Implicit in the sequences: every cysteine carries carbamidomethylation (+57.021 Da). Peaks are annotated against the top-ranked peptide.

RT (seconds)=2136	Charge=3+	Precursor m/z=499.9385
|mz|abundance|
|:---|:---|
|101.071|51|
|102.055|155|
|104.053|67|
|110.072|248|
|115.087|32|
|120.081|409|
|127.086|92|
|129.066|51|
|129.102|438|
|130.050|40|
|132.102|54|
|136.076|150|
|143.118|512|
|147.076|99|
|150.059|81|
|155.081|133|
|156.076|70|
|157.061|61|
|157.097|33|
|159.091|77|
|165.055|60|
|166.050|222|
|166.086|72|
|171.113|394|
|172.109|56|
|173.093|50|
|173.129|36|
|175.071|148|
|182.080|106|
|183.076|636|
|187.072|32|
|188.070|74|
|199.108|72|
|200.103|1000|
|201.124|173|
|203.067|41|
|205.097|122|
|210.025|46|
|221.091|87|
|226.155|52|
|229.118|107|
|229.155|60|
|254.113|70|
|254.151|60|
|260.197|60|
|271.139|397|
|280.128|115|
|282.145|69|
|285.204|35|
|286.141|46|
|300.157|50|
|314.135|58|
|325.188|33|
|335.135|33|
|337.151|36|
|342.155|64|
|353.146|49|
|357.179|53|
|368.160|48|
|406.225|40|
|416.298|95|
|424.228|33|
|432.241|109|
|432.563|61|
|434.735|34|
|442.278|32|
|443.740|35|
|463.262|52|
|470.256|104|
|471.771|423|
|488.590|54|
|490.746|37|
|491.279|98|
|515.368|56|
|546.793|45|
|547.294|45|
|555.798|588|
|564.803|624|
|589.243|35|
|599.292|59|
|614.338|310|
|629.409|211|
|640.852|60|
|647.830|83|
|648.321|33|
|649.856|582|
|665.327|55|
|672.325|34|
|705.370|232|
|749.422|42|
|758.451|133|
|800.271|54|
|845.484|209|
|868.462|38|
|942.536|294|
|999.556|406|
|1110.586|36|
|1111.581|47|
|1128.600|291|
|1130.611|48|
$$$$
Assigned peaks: 101.071 imm Q; 102.055 imm E; 127.086 int(GP-CO); 132.102 y1; 143.118 int(AV-CO); 155.081 int(GP); 171.113 int(AV); 172.109 a2; 183.076 b2-NH3; 187.072 int(EG); 200.103 b2; 201.124 int(VE-CO); 229.118 int(VE); 254.113 b3-NH3; 260.197 y2; 271.139 b3; 282.145 int(AVE-H2O); 285.204 int(RK); 286.141 int(VEG); 300.157 int(AVE); 314.135 int(PSE); 357.179 int(AVEG); 416.298 y3; 463.262 y8-NH3²⁺; 471.771 y8²⁺; 491.279 y9-H2O²⁺; 515.368 y4; 555.798 y10-H2O²⁺; 564.803 y10²⁺; 614.338 y11²⁺; 629.409 y5; 640.852 y12-H2O²⁺; 649.856 y12²⁺; 705.370 y13-NH3²⁺; 758.451 y6; 845.484 y7; 942.536 y8; 999.556 y9; 1110.586 y10-H2O; 1111.581 y10-NH3; 1128.600 y10
Interpretation: AQAVEGPSENVRKL, high
Mods: none
Chemical formula: C63H108N20O22
Precursor error: -0.7 ppm
Cleavages seen: 12 of 13
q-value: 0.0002
Protein: Cytochrome b-c1 complex subunit 1, mitochondrial (UQCRC1, P31930)
Location: 198-211

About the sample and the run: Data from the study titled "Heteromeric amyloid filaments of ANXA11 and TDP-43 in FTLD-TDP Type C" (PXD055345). Taxonomy: Homo sapiens. Sample details: material: prefrontal cortex, sarkosyl-insoluble filament extract; clinical group: FTLD-TDP type C; extract: sarkosyl-insoluble, chymotrypsin digest; fraction: 1. The proteins underwent chymotrypsin digestion. Tandem mass spectra were obtained on Q Exactive Plus by means of HCD fragmentation.